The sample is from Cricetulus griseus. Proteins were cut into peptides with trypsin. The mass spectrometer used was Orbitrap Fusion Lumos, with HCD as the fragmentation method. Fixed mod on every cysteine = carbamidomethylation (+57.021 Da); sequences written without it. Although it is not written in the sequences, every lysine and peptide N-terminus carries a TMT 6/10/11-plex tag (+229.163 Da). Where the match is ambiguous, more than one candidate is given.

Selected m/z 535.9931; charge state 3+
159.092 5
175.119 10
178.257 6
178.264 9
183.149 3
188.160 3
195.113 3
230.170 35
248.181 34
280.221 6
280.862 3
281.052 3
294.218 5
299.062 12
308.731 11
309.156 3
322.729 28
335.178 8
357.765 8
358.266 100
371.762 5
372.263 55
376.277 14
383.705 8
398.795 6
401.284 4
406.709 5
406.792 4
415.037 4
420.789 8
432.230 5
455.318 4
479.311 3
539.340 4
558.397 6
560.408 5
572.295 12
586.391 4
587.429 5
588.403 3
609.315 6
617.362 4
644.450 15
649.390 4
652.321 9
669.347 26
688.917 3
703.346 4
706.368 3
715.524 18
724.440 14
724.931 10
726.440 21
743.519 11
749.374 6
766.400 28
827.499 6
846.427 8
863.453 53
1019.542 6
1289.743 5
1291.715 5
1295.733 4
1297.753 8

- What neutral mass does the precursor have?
  The neutral mass is 1604.957 Da, from (m/z − 1.00728) × 3.

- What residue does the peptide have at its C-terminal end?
  Arginine, written R.

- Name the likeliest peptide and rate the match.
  {"KGVPPPPNWR": 0.99}

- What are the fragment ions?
  imm. W: 159.092
y1: 175.119
internal PP: 195.113
cleaved tag: 230.170
b1++: 294.218
internal PPN: 309.156
b2++: 322.729
y5++: 335.178
b3++: 372.263
y6++: 383.705
b4++: 420.789
y7++: 432.230
y4: 572.295
b1: 587.429
b2: 644.450
y5-NH3: 652.321
y5: 669.347
a3: 715.524
b3: 743.519
y6-NH3: 749.374
y6: 766.400
y7-NH3: 846.427
y7: 863.453
y9: 1019.542

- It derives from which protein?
  Catenin delta-1 isoform X9 (Ctnnd1, A0A9J7JUF5), residues 355 to 364.

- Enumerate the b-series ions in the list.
  b1, b2, b3 and b4.